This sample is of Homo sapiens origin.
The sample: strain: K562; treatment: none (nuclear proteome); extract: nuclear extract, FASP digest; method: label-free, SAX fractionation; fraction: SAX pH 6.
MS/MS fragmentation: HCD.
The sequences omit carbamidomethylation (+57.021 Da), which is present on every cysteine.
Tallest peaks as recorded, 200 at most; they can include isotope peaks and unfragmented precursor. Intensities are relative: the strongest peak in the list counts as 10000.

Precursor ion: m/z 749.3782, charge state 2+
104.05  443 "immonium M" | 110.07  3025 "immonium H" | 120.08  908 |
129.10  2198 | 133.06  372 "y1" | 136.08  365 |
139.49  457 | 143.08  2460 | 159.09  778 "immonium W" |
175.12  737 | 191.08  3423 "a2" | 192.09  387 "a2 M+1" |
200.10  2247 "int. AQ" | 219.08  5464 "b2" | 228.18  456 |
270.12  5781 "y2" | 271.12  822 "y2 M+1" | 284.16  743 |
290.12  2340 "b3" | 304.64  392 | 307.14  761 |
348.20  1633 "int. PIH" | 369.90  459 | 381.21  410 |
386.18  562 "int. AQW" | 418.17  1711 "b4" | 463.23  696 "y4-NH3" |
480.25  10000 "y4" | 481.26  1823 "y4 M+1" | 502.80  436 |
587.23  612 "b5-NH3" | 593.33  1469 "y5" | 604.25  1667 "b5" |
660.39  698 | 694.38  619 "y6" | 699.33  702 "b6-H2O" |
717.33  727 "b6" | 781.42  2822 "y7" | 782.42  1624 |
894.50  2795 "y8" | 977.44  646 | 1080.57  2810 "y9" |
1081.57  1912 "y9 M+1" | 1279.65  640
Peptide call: SMAQWLSTLPIHN
Match probability: 0.99
Modifications: none; Calculated mass: 1496.7446 Da; Error: -1.8 ppm; Bonds covered: 10 of 12; Precursor neutral mass: 1496.742 Da